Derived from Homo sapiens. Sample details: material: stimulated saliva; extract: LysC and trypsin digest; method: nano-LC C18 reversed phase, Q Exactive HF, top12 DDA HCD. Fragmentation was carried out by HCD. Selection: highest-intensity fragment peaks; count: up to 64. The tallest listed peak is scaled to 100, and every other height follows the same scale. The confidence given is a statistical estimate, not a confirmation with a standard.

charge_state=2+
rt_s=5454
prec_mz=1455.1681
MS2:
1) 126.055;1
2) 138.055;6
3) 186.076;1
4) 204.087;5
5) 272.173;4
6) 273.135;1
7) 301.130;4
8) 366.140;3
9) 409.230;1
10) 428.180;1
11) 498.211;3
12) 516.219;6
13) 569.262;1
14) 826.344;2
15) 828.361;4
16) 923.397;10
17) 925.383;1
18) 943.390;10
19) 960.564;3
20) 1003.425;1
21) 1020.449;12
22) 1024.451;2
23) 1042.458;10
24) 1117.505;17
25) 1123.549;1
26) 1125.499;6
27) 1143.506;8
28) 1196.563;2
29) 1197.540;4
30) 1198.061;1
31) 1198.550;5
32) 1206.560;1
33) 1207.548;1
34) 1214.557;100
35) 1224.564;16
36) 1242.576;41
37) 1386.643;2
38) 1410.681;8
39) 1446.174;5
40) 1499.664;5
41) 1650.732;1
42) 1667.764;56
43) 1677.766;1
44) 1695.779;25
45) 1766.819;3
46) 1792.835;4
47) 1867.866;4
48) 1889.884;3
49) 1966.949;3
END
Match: HYTNPSQDVTVPC[+57.0215]PVPPPPPC[+57.0215]C[+57.0215]HPR
Conf.: 0.99
Modifications: carbamidomethylation on C13, carbamidomethylation on C21 and carbamidomethylation on C22
Formula: C126H189N37O37S3
Precursor error: +0.3 ppm
Residues whose order the peaks leave open: T3-N4, P5-Q7, P12-C13, P14-V15, P20-C21, P24-R25
Peaks accounted for: 272.173 -> y_2; 409.230 -> y_3; 569.262 -> y_4; 826.344 -> y_6; 923.397 -> y_7; 1020.449 -> y_8; 1117.505 -> y_9; 1214.557 -> y_10; 1410.681 -> y_12; 1667.764 -> y_14; 1766.819 -> y_15; 1867.866 -> y_16; 1966.949 -> y_17; 1386.643 -> y_24^2; 301.130 -> b_2; 516.219 -> b_4; 828.361 -> b_7; 943.390 -> b_8; 1042.458 -> b_9; 1143.506 -> b_10; 1242.576 -> b_11; 1499.664 -> b_13; 1695.779 -> b_15; 1792.835 -> b_16; 1889.884 -> b_17; 1003.425 -> y_8-NH3; 1650.732 -> y_14-NH3; 498.211 -> b_4-H2O; 925.383 -> b_8-H2O; 1024.451 -> b_9-H2O; 1125.499 -> b_10-H2O; 1224.564 -> b_11-H2O; 1677.766 -> b_15-H2O; 273.135 -> a_2; 1446.174 -> precursor-H2O^2; 428.180 -> int(PSQD)